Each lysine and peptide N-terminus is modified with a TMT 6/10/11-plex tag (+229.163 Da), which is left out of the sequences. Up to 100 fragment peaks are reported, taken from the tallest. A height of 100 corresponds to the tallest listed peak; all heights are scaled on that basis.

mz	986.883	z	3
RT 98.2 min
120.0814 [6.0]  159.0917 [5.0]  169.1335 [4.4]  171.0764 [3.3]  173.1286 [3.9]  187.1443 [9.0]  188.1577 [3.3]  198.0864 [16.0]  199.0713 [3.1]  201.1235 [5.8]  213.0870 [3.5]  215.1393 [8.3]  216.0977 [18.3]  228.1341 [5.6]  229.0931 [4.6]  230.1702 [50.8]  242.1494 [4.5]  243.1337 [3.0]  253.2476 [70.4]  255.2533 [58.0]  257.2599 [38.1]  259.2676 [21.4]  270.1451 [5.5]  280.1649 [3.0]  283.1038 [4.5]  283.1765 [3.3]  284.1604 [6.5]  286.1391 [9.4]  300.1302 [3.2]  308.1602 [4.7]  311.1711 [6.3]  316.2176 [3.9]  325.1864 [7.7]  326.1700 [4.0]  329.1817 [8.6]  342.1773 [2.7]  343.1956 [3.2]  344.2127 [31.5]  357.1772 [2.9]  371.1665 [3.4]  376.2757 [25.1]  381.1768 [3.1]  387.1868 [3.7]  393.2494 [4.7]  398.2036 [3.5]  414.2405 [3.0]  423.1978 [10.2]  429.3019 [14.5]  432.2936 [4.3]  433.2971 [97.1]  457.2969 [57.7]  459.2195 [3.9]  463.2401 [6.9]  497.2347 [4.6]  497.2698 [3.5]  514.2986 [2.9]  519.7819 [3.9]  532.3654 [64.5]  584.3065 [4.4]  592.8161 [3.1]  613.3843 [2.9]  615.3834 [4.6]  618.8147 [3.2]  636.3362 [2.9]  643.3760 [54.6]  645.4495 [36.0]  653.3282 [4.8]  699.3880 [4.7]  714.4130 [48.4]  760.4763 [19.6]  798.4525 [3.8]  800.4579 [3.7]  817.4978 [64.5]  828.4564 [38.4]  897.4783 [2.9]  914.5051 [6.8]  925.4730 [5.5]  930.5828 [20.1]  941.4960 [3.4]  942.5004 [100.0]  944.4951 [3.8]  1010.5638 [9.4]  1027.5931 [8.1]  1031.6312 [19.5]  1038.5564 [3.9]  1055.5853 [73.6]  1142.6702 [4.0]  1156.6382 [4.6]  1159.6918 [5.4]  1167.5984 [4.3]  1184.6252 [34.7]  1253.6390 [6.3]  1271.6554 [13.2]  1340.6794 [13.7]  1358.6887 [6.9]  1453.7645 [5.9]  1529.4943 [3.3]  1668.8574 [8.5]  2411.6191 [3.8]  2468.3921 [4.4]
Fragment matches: 376.2757: y1 | 433.2971: y2 | 532.3654: y3 | 645.4495: y4 | 760.4763: y5 | 817.4978: y6 | 930.5828: y7 | 1031.6312: y8 | 1159.6918: y9 | 344.2127: b1 | 457.2969: b2 | 643.3760: b3 | 714.4130: b4 | 828.4564: b5 | 942.5004: b6 | 1055.5853: b7 | 1184.6252: b8 | 1271.6554: b9 | 1358.6887: b10 | 1142.6702: y9-NH3 | 925.4730: b6-NH3 | 1038.5564: b7-NH3 | 1167.5984: b8-NH3 | 1253.6390: b9-H2O | 1340.6794: b10-H2O | 1453.7645: b11-H2O | 1668.8574: b13-H2O | 316.2176: a1 | 429.3019: a2 | 615.3834: a3 | 800.4579: a5 | 914.5051: a6 | 1027.5931: a7 | 1156.6382: a8 | 173.1286: internal-SL-CO | 187.1443: internal-TL-CO | 198.0864: internal-NT-H2O | 201.1235: internal-SL | 215.1393: internal-TL | 216.0977: internal-NT | 228.1341: internal-NL | 229.0931: internal-NN | 242.1494: internal-LQ | 243.1337: internal-LE | 286.1391: internal-LGD | 300.1302: internal-ANN | 311.1711: internal-LNT-H2O | 325.1864: internal-TLQ-H2O | 329.1817: internal-LNT | 342.1773: internal-NNL | 343.1956: internal-TLQ | 357.1772: internal-NLE | 387.1868: internal-TLGD | 159.0917: Imm-W | 230.1702: whole tag
Top hit: NIWANNLESSLNTLQTLGDIVGK
Estimated confidence: very high, 99%
Modifications: only the fixed ones
Calculated mass: 2957.6228 Da
Bond coverage: 19 of 22
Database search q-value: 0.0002
Protein match: 5-methyltetrahydropteroyltriglutamate--homocysteine S-methyltransferase (KIW84_053235, A0A9D4WS68)
Stretches of unproven order: L11-L14

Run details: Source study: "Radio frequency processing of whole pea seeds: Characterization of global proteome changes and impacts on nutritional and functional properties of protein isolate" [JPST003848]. Sample species: Lathyrus oleraceus subsp. oleraceus. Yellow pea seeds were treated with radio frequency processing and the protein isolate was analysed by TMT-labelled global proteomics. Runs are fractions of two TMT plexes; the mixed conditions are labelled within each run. Recorded for this sample: material: seed protein isolate. Proteins were subjected to digestion with trypsin. The mass spectrometer was Q Exactive.